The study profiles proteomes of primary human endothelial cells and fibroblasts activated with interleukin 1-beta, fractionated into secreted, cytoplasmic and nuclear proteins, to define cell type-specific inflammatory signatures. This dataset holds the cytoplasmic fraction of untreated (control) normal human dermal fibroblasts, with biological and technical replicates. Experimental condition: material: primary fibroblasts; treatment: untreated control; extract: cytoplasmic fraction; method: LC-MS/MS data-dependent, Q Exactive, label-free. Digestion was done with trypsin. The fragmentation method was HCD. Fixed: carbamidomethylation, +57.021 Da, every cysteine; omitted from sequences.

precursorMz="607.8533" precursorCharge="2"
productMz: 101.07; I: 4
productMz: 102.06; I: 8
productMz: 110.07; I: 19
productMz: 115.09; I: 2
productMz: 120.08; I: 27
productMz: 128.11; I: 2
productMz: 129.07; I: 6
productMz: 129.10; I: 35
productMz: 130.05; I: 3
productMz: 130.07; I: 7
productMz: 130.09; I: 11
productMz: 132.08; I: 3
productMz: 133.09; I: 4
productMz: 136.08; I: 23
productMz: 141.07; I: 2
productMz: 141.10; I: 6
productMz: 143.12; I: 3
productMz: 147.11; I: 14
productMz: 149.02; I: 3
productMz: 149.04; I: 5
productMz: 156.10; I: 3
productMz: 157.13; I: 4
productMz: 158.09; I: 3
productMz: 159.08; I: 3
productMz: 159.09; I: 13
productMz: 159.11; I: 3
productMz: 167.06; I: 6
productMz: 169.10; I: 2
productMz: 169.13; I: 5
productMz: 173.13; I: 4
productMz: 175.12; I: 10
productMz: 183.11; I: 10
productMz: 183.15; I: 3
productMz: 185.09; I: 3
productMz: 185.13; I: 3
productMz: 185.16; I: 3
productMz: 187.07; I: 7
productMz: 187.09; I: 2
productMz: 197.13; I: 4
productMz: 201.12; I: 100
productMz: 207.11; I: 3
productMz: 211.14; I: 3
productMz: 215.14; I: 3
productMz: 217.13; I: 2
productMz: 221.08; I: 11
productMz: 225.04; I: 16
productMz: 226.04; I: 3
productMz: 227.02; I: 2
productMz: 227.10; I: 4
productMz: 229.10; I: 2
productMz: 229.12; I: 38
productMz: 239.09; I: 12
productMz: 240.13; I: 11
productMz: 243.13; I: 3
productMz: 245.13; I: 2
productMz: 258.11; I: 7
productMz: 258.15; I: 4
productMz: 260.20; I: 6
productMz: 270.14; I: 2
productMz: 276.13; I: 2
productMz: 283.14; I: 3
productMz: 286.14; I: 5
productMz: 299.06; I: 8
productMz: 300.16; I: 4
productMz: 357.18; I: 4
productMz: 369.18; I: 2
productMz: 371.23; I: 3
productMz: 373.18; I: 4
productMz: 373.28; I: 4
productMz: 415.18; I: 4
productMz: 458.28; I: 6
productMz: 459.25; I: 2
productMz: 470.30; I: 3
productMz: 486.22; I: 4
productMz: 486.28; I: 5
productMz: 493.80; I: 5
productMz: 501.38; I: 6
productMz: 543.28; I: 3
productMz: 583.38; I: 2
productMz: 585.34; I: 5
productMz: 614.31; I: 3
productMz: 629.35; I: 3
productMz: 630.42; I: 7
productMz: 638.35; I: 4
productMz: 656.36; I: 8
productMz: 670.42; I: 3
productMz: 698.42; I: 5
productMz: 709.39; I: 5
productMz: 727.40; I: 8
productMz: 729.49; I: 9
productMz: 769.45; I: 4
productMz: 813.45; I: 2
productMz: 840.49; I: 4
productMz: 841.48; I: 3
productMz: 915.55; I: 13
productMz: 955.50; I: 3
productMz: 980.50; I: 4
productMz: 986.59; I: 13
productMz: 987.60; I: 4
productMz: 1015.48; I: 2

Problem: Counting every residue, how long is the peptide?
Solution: Peptide length = 11 residues.

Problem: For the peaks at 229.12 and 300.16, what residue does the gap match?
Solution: gap=71.04; residue=alanine (A); residue mass=71.04

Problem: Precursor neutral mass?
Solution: Multiplying (m/z − 1.00728) by 2 gives a neutral mass of 1213.692 Da.

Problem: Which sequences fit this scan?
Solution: DLAGEVEKLLK
Reliability: 99%

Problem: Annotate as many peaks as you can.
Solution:
201.12 a2+
229.12 b2+
129.10 y1-H2O+
147.11 y1+
915.55 y8+
986.59 y9+
130.09 y1-NH3+
729.49 y6+
102.06 immonium E
630.42 y5+
258.11 int AGE
458.28 y8++
260.20 y2+
501.38 y4+
493.80 y9++
286.14 int GEV
415.18 int GEVE
373.28 y3+
300.16 b3+
357.18 b4+
486.22 b5+
371.23 int EKL
955.50 b9+
470.30 int VEKL

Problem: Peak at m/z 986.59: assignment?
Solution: m/z 986.59 is due to y9+, that is, the last 9 residues (AGEVEKLLK), charge 1+.

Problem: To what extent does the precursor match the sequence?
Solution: Error +0.2 ppm vs. calculated m/z 607.8532.

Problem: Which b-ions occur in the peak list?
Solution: b2, b3, b4, b5 and b9.